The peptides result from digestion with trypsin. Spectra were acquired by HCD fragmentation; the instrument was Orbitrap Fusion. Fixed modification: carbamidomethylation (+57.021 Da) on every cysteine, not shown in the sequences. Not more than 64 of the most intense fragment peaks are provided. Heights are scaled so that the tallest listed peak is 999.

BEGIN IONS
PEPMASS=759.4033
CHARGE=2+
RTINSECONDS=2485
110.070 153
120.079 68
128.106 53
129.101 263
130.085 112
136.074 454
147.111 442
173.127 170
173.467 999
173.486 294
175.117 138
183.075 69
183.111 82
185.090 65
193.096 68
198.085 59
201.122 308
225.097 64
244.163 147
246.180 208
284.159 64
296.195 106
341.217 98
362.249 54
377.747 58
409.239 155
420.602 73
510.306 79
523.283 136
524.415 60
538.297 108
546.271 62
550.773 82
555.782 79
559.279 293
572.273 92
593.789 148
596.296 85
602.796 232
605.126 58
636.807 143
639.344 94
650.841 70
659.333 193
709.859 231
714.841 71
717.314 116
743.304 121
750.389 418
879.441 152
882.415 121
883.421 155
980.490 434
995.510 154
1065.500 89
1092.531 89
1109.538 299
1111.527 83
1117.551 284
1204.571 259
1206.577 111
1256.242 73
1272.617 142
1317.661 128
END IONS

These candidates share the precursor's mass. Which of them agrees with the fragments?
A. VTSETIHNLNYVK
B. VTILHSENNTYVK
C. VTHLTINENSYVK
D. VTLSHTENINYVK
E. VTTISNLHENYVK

Chosen: D (VTLSHTENINYVK).

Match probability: 0.99
Fragment ions: 110.07 -> immonium H; 129.10 -> y1-H2O; 130.09 -> y1-NH3; 136.07 -> immonium Y; 147.11 -> y1; 173.13 -> a2; 183.11 -> b2-H2O; 201.12 -> b2; 225.10 -> int. SH; 246.18 -> y2; 296.20 -> b3-H2O; 409.24 -> y3; 523.28 -> y4; 538.30 -> b5; 546.27 -> b10-H2O^2; 550.77 -> y9-NH3^2; 559.28 -> y9^2; 593.79 -> y10-H2O^2; 602.80 -> y10^2; 636.81 -> b11^2; 639.34 -> b6; 659.33 -> y11^2; 709.86 -> y12^2; 750.39 -> precursor-H2O^2; 879.44 -> y7; 882.42 -> b8; 980.49 -> y8; 995.51 -> b9; 1092.53 -> b10-NH3; 1109.54 -> b10; 1117.55 -> y9; 1204.57 -> y10; 1272.62 -> b11; 1317.66 -> y11